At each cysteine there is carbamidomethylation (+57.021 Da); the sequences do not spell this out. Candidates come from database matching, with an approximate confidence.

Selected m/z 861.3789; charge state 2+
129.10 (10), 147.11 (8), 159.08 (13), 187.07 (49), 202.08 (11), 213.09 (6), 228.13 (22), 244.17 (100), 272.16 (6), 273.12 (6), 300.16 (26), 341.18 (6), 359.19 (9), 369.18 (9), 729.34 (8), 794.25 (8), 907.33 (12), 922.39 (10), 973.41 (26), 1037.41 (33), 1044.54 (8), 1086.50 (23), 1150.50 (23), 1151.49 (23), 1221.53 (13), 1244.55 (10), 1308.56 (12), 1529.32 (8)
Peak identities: y1 at 147.11, y2 at 244.17, y3 at 359.19, y8 at 922.39, y9 at 1037.41, y10 at 1150.50, y11 at 1221.53, y12 at 1308.56, b2 at 187.07, b3 at 300.16, y1-H2O at 129.10, y3-H2O at 341.18, y7-CH4SO at 729.34, y9-CH4SO at 973.41, a2 at 159.08, a3 at 272.16, int(NS) at 202.08, int(DP) at 213.09, int(LN) at 228.13, int(NSA) at 273.12
First choice: DALNSALDEEM[Oxidation]SADPK [firm]
Modified residues: oxidation on M11
Precursor mass error: -1.7 ppm
Explained intensity: 80%
Bonds covered: 10 of 15

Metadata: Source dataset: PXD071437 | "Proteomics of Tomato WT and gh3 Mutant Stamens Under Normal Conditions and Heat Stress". Taxonomy: Solanum lycopersicum. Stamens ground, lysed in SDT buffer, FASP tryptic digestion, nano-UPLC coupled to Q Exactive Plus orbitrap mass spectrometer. Sample conditions: strain: Micro-Tom; material: stamens from 10 mm floral buds. The sample was digested using trypsin.